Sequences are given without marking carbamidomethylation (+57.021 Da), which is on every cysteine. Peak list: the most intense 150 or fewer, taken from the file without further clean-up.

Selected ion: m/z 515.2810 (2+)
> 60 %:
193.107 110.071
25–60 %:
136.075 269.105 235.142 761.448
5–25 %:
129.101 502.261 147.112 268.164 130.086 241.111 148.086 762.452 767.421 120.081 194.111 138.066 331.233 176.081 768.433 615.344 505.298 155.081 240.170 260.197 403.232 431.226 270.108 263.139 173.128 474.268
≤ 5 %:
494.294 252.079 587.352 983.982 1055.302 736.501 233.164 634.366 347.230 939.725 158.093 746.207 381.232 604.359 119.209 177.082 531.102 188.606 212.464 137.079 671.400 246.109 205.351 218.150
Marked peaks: 110.071 imm. H, 129.101 y1-H2O, 130.086 y1-NH3, 136.075 imm. Y, 137.079 imm. Y M+1, 147.112 y1, 155.081 internal PG, 241.111 a2, 260.197 y2, 268.164 internal PGI, 269.105 b2, 270.108 b2 M+1, 331.233 y3, 381.232 y7^2+, 431.226 internal PGIY, 494.294 y4, 502.261 internal PGIYA, 615.344 internal PGIYAL, 761.448 y7, 762.452 y7 M+1
Proposed sequence: HMPGIYALK [very strong]
Matched intensity: 54%
Bond coverage: 5 of 8
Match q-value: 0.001
Order not fixed by the main ion series: H1-M2, P3-I5

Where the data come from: Peptides were generated by digestion with trypsin. Instrument and fragmentation method: Q Exactive, HCD.